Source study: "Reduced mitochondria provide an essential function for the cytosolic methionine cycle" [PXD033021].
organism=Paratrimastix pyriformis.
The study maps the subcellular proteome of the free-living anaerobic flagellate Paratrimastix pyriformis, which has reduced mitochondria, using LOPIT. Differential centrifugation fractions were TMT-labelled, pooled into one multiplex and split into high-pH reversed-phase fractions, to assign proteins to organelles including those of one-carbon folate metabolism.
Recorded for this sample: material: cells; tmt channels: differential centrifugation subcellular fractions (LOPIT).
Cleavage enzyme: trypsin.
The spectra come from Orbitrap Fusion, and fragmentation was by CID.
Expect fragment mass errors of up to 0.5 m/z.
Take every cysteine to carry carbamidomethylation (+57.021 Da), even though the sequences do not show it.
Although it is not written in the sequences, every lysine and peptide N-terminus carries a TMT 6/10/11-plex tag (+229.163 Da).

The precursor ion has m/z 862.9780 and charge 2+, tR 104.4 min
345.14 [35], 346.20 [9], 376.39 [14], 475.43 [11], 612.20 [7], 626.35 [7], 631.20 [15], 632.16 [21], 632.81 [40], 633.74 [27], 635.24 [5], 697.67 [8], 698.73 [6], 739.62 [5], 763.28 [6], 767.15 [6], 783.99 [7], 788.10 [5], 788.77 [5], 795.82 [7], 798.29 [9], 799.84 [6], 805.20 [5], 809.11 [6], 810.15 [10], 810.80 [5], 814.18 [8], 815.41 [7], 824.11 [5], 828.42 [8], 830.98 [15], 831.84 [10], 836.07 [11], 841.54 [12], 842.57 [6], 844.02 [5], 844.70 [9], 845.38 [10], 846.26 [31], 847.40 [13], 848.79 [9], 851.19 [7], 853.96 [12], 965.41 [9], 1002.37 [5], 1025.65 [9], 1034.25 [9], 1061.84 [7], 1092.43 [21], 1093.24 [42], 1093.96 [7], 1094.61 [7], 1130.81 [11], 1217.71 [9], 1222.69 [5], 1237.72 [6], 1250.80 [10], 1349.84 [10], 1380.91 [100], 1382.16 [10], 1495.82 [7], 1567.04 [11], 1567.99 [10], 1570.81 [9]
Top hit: N(deam)YSGAELEGVVK, probability 90%; else N(deam)YSGAEIEGVVK, probability 10%
Molecular formula: C71[13C]8H127N15[15N]2O25
Share of listed intensity explained: 29%
Bonds covered: 6 of 11
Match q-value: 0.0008
Precursor neutral mass: 1723.941 Da
Stretches of unproven order: G4-E8, G9-V10
Ions assigned, assuming the first: y1 (376.39), y2 (475.43), y9 (1130.81), y10 (1217.71), y11 (1380.91), b1 (345.14), b8 (1094.61), b10 (1250.80), b11 (1349.84), a10 (1222.69), parent-H2O 2+ (853.96)